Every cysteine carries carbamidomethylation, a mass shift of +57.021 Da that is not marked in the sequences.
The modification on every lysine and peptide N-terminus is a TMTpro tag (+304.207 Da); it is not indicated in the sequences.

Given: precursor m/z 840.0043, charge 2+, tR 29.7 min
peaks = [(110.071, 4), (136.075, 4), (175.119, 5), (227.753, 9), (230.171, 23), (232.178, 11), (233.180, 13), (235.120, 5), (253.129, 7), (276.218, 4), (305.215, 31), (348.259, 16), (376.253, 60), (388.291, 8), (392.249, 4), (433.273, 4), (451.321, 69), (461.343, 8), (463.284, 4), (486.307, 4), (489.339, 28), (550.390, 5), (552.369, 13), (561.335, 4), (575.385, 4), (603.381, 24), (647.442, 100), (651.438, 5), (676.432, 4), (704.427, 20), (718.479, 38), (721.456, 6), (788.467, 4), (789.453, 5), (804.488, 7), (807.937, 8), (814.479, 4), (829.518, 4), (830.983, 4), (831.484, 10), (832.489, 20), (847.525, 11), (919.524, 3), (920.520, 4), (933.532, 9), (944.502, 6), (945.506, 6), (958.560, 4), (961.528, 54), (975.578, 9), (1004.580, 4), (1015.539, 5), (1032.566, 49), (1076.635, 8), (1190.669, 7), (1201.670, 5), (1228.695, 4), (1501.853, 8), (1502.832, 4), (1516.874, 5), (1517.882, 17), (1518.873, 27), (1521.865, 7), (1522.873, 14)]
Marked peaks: 451.321 is y1 +K, 550.390 is y2 +V, 647.442 is y3 +P, 718.479 is y4 +A, 847.525 is y5 +E, 975.578 is y6 +Q, 1076.635 is y7 +T, 1190.669 is y8 +N, 376.253 is b1 +A, 489.339 is b2 +I, 603.381 is b3 +N, 704.427 is b4 +T, 832.489 is b5 +Q, 961.528 is b6 +E, 1032.566 is b7 +A, 1228.695 is b9 +PV, 829.518 is y5-H2O, 958.560 is y6-NH3, 814.479 is b5-H2O, 944.502 is b6-NH3, 1015.539 is b7-NH3, 348.259 is a1, 461.343 is a2, 575.385 is a3, 676.432 is a4, 804.488 is a5, 933.532 is a6, 831.484 is precursor-NH3++, 305.215 is whole tag, 945.506 is b6-NH3 13C
Top hit: AINTQEAPVK
Match confidence: confident
PTMs: only the fixed ones; Precursor mass error: +1.8 ppm; Protein: Huntingtin-interacting protein 1-related protein (HIP1R, O75146); Organism: Homo sapiens; Order taken from the database: none

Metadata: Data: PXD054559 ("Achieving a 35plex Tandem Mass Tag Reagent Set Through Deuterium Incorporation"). The sample analysed here came from Homo sapiens. Recorded for this sample: material: cells. Cleavage enzyme: trypsin. The spectra were recorded with HCD fragmentation.